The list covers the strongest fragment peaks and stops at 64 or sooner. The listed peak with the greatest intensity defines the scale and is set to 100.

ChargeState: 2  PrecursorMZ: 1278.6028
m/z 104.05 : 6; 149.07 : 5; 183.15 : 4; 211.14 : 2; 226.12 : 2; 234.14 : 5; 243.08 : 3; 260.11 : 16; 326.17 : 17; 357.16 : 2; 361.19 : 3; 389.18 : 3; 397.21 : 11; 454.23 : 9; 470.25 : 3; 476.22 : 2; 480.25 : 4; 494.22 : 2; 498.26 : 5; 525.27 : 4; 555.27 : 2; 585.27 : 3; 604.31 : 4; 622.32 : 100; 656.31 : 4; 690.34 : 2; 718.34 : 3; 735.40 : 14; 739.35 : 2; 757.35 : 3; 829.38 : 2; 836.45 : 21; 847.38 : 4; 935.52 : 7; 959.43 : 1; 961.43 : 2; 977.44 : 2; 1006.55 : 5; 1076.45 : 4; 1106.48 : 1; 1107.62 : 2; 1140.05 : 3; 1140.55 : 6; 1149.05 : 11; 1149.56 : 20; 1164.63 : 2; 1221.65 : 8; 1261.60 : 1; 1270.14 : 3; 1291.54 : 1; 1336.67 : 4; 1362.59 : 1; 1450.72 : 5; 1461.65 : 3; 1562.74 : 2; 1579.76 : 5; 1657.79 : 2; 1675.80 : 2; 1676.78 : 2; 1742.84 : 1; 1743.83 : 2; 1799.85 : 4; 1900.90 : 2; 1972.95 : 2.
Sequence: MQPLDATGYENDGGTAVTLPAGYSK
Probability correct: 99%
Alternatives: none in contention
Modified residues: none | Theoretical neutral mass: 2555.1850 Da | Error: +2.4 ppm | Share of listed intensity explained: 87% | Bond coverage: 21 of 24 | Protein match: alpha-L-fucosidase (Amuc_0010, B2UL68) | Position in protein: 478-502 | Measured neutral mass: 2555.191 Da
Fragment assignments: immonium M 104.05 | internal PL-CO 183.15 | internal PL 211.14 | internal QP 226.12 | y2 234.14 | b2-NH3 243.08 | b2 260.11 | internal PLD 326.17 | b3 357.16 | internal PAGY 389.18 | y3 397.21 | y4 454.23 | b4 470.25 | internal PAGYS 476.22 | internal PLDAT 498.26 | y5 525.27 | internal PLDATG 555.27 | b5 585.27 | y6-H2O 604.31 | y6 622.32 | b6 656.31 | y7 735.40 | b7-H2O 739.35 | b7 757.35 | y8 836.45 | y9 935.52 | b9-H2O 959.43 | b9 977.44 | y10 1006.55 | b10 1106.48 | y23-H2O++ 1140.05 | y23-NH3++ 1140.55 | y23++ 1149.05 | y23++ iso1 1149.56 | y12 1164.63 | y13 1221.65 | y14 1336.67 | y15 1450.72 | y16-NH3 1562.74 | y16 1579.76 | y17 1742.84 | y17 iso1 1743.83 | y18 1799.85 | y19 1900.90

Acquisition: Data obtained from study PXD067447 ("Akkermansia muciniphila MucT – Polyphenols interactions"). Material from Akkermansia muciniphila ATCC BAA-835 was analysed. Sample conditions: strain: MucT (ATCC BAA-835); material: cells; medium: basal medium; treatment: vehicle control; time: 12 h. Digestion protease: trypsin. Data were collected with HCD fragmentation on Orbitrap Exploris 480.